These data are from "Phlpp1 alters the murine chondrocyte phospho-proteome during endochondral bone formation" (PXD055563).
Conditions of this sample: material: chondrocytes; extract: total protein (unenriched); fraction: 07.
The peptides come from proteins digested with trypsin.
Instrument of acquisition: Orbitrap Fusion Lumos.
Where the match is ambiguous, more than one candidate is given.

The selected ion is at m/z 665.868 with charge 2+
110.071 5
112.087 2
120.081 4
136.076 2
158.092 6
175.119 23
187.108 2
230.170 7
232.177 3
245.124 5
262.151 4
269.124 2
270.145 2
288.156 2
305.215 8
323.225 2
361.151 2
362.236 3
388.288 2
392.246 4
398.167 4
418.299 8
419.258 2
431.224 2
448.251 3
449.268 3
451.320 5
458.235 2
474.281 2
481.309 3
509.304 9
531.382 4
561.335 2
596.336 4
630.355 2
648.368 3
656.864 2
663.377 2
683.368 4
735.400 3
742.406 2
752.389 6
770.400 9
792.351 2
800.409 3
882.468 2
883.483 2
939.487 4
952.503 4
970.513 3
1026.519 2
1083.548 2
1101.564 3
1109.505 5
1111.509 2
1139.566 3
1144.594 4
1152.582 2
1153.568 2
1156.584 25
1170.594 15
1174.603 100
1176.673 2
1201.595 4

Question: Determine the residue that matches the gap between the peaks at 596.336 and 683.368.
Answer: With a residue mass of 87.032, serine (S) matches the gap of 87.032.

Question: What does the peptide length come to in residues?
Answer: Number of residues: 10.

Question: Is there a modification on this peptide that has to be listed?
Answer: Yes, the peptide bears a TMTpro tag on the N-terminus.

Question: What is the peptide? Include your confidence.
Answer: (+304.21)-SGFSSISVSR (0.99)

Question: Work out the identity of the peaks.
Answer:
y1 +R	175.119
y2 +S	262.151
y4 +SV	448.251
y5 +I	561.335
y6 +S	648.368
y7 +S	735.400
y8 +F	882.468
y9 +G	939.487
b1 +(+304.21)-S	392.246
b2 +G	449.268
b3 +F	596.336
b4 +S	683.368
b5 +S	770.400
b6 +I	883.483
b7 +S	970.513
y1-NH3	158.092
y2-NH3	245.124
y4-NH3	431.224
y6-H2O	630.355
b5-H2O	752.389
b7-H2O	952.503
a5	742.406
parent-H2O++	656.864
SSI-H2O internal	270.145
SSI internal	288.156
R-NH3 immonium	112.087
F immonium	120.081
whole tag	305.215

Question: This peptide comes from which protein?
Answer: Keratin, type II cytoskeletal 6B (KRT6B, P04259, Homo sapiens), residues 31 to 40.

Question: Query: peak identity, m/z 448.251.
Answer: The annotation at m/z 448.251 is y4, which stands for the last 4 residues (SVSR), charge 1+.

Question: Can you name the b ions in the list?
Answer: b1, b2, b3, b4, b5, b6 and b7.

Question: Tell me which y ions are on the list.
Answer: y1, y2, y4, y5, y6, y7, y8 and y9.